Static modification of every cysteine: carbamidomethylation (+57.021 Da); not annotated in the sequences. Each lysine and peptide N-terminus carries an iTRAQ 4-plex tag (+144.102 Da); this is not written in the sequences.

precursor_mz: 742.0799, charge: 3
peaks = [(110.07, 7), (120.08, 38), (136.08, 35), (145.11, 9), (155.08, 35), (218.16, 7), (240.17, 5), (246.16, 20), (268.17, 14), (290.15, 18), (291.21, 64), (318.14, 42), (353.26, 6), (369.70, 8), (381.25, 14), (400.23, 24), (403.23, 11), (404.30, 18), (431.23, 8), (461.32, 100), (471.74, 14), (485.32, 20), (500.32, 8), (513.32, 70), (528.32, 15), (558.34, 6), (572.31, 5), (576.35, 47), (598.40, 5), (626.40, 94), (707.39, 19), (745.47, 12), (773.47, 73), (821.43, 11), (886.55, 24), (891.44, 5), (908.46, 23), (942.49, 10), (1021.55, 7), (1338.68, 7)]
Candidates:
1. TPGIIFIPGYLSNMN[Deamidated]GIK, firm
Modified residues: deamidation on N15
Precursor error: -1.7 ppm
Intensity explained: 90%
Cleavages seen: 14 of 17
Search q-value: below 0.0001
Source protein: Palmitoyl-protein thioesterase ABHD10, mitochondrial (Abhd10, Q6PE15)
Protein positions: 66-83
Observed mass: 2223.218 Da
Order not fixed by the main ion series: P2-G3, P8-Y10
Peak labels:
291.21 → y1
404.30 → y2
461.32 → y3
576.35 → y4
707.39 → y5
821.43 → y6
908.46 → y7
1021.55 → y8
1338.68 → y11
246.16 → b1
400.23 → b3
513.32 → b4
626.40 → b5
773.47 → b6
886.55 → b7
558.34 → y4-18
891.44 → y7-17
218.16 → a1
485.32 → a4
598.40 → a5
745.47 → a6
155.08 → int PG
268.17 → int PGI
318.14 → int PGY
381.25 → int PGII
431.23 → int IPGY
528.32 → int PGIIF
120.08 → F immonium
136.08 → Y immonium
145.11 → whole tag

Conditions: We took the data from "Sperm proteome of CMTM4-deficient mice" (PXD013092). Sample species: Mus musculus. Conditions of this sample: material: sperm; itraq mix: Cmtm4 knockout and wild type. Digested with trypsin. Recorded on Q Exactive.